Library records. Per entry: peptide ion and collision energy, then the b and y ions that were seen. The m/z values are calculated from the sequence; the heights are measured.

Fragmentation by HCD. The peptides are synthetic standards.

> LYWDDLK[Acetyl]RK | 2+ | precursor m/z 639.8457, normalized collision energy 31
147.113 <30> "y1"
277.155 <260> "b2"
303.214 <80> "y2"
351.219 <50> "y5^2"
408.732 <40> "y6^2"
463.234 <20> "b3"
473.319 <80> "y3"
501.772 <999> "y7^2"
578.261 <30> "b4"
583.304 <749> "y8^2"
586.404 <230> "y4"
693.288 <20> "b5"
701.430 <330> "y5"
816.457 <579> "y6"
1002.537 <949> "y7"
1132.579 <20> "b8"
1165.600 <110> "y8"

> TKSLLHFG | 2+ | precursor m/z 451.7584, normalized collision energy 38
223.108 <340> "y2"
230.150 <220> "b2"
317.182 <60> "b3"
360.167 <999> "y3"
401.235 <20> "y7^2"
430.266 <30> "b4"
473.251 <150> "y4"
543.350 <60> "b5"
586.335 <50> "y5"
673.367 <230> "y6"
680.409 <50> "b6"
801.462 <20> "y7"

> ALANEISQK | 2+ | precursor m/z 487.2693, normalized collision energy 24
147.113 <30> "y1"
185.128 <390> "b2"
256.166 <80> "b3"
275.171 <20> "y2"
362.203 <140> "y3"
370.208 <20> "b4"
395.209 <70> "y7^2"
451.751 <80> "y8^2"
475.287 <100> "y4"
499.251 <30> "b5"
604.330 <80> "y5"
612.335 <10> "b6"
718.373 <290> "y6"
789.410 <999> "y7"
902.494 <20> "y8"

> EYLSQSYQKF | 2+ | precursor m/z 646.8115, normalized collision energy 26
166.086 <130> "y1"
293.113 <450> "b2"
294.181 <470> "y2"
400.701 <20> "y6^2"
406.197 <90> "b3"
422.240 <80> "y3"
444.217 <30> "y7^2"
493.229 <30> "b4"
500.759 <130> "y8^2"
564.272 <40> "b9^2"
582.290 <30> "y9^2"
585.303 <140> "y4"
621.288 <30> "b5"
672.335 <470> "y5"
708.320 <20> "b6"
800.394 <240> "y6"
871.383 <60> "b7"
887.426 <999> "y7"
999.442 <60> "b8"
1000.510 <629> "y8"
1127.537 <50> "b9"

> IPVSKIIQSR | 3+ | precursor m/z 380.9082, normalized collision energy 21
211.144 <28> "b2"
372.740 <14> "y6^2"
390.210 <42> "y3"
416.256 <127> "y7^2"
465.790 <253> "y8^2"
503.294 <70> "y4"
514.317 <999> "y9^2"
525.340 <14> "b5"
616.378 <56> "y5"
831.505 <56> "y7"

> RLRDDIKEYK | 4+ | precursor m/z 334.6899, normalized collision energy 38
147.113 <220> "y1"
213.650 <100> "b3^2"
270.192 <80> "b2"
271.164 <450> "b4^2"
310.176 <190> "y2"
328.677 <999> "b5^2"
385.219 <50> "b6^2"
439.219 <50> "y3"
449.267 <30> "b7^2"
567.314 <70> "y4"

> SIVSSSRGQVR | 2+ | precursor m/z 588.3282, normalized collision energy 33
175.119 <999> "y1"
201.123 <984> "b2"
274.187 <88> "y2"
300.192 <279> "b3"
351.704 <73> "y6^2"
438.736 <118> "y8^2"
459.267 <279> "y4"
488.270 <309> "y9^2"
544.812 <103> "y10^2"
717.389 <103> "b7"
876.465 <132> "y8"
902.469 <147> "b9"
975.533 <88> "y9"
1001.537 <441> "b10"

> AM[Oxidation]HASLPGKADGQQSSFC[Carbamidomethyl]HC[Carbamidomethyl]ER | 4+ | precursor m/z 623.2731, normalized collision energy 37
175.119 <440> "y1"
219.080 <70> "b2"
301.129 <210> "y4^2"
304.162 <230> "y2"
356.139 <350> "b3"
381.145 <220> "y5^2"
427.176 <260> "b4"
454.679 <110> "y6^2"
464.192 <799> "y3"
498.195 <200> "y7^2"
514.208 <320> "b5"
601.251 <999> "y4"
621.934 <490> "y16^3"
627.292 <440> "b6"
698.280 <440> "y11^2"
755.794 <300> "y12^2"
761.282 <879> "y5"
791.312 <480> "y13^2"
883.870 <120> "y15^2"
908.350 <450> "y6"
932.397 <689> "y16^2"
995.382 <629> "y7"
1013.947 <80> "b19^2"
1082.414 <959> "y8"
1210.473 <250> "y9"
1395.553 <170> "y11"

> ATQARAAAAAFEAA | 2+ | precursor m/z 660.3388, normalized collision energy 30
161.092 <200> "y2"
173.092 <70> "b2"
290.135 <50> "y3"
301.151 <10> "b3"
371.204 <60> "b8^2"
406.722 <350> "b9^2"
437.203 <40> "y4"
442.241 <410> "b10^2"
508.240 <10> "y5"
515.775 <150> "b11^2"
528.289 <30> "b5"
580.296 <110> "b12^2"
599.326 <40> "b6"
615.815 <20> "b13^2"
670.363 <120> "b7"
741.400 <180> "b8"
812.437 <370> "b9"
883.474 <999> "b10"
1019.527 <10> "y11"
1030.543 <340> "b11"
1159.585 <190> "b12"

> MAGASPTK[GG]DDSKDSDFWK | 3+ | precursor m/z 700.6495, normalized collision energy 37
147.113 <739> "y1"
203.085 <869> "b2"
260.106 <999> "b3"
333.192 <739> "y2"
480.261 <450> "y3"
564.254 <90> "y9^2"
595.287 <120> "y4"
682.320 <450> "y5"
742.836 <200> "y11^2"
793.360 <250> "y12^2"
797.346 <430> "y6"
841.886 <619> "y13^2"
885.402 <140> "y14^2"
925.441 <100> "y7"
1012.473 <340> "y8"
1127.500 <270> "y9"
1242.527 <440> "y10"
1484.665 <110> "y11"

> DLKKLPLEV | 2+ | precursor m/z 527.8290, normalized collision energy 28
118.086 <190> "y1"
229.118 <999> "b2"
247.129 <160> "y2"
348.226 <50> "b6^2"
357.213 <30> "b3"
360.213 <40> "y3"
404.768 <160> "b7^2"
413.773 <300> "y7^2"
457.266 <380> "y4"
469.289 <989> "b8^2"
470.315 <899> "y8^2"
485.308 <110> "b4"
570.350 <100> "y5"
598.392 <410> "b5"
695.445 <90> "b6"
698.445 <370> "y6"
808.529 <460> "b7"
826.540 <500> "y7"
937.572 <190> "b8"